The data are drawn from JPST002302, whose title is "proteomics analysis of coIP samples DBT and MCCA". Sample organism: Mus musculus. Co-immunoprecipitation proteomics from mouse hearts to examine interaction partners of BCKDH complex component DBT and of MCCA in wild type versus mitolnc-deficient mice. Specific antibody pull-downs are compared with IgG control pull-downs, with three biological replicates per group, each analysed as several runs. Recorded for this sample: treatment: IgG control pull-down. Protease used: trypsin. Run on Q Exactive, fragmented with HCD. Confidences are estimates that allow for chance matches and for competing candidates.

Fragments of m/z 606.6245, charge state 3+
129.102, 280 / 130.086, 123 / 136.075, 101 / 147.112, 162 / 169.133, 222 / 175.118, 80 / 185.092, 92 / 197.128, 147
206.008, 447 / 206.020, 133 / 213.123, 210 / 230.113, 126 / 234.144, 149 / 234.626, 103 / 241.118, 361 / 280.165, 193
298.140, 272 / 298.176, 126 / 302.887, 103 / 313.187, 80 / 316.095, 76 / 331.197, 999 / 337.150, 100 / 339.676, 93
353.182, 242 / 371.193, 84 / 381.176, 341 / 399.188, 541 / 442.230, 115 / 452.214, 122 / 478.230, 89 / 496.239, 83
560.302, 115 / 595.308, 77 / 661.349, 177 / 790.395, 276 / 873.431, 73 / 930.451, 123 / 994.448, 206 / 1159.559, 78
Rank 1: (+26)-VDGTPVTQGM(ox)ETTQPSK [0.90]
Calculated monoisotopic mass: 1816.8513 Da
Mass error: +0.2 ppm
Share of listed intensity explained: 79%
Bond coverage: 12 of 16
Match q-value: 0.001
Order not fixed by the main ion series: V1-D2, T7-Q8, G9-M10, T13-Q14
Marked peaks: 129.102 [y1-H2O], 130.086 [y1-NH3], 147.112 [y1], 169.133 [int(PV-CO)], 185.092 [int(PS)], 197.128 [int(PV)], 213.123 [a2], 230.113 [int(TQ)], 234.144 [y2], 241.118 [b2], 280.165 [int(TPV-H2O)], 298.140 [b3], 298.176 [int(TPV)], 313.187 [y3-H2O], 331.197 [y3], 371.193 [a4], 381.176 [b4-H2O], 399.188 [b4], 442.230 [y4-NH3], 478.230 [b5-H2O], 496.239 [b5], 560.302 [y5], 595.308 [b6], 661.349 [y6], 790.395 [y7], 873.431 [y8-CH4SO], 930.451 [y9-CH4SO], 994.448 [y9], 1159.559 [y11-CH4SO]